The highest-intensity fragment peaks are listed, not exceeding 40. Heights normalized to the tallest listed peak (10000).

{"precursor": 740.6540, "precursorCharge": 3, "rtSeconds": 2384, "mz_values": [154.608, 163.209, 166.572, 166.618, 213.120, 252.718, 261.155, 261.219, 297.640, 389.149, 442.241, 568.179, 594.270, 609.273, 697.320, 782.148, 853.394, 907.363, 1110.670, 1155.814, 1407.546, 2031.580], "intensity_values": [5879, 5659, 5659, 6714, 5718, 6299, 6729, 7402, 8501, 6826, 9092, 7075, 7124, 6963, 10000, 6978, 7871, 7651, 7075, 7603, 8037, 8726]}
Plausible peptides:
#1 ERGHNMPSDEDVSTC[Carbamidomethyl]MINK 60%
Precursor neutral mass: 2218.940 Da
Explained peaks: b5²⁺ (297.640), y7 (853.394), b5 (594.270), y2 (261.155)

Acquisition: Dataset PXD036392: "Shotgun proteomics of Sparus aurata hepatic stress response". Sample origin: Sparus aurata. Sample conditions: material: liver; trial: net handling; time: 45 days. Digestion was done with trypsin. These spectra were measured on Q Exactive.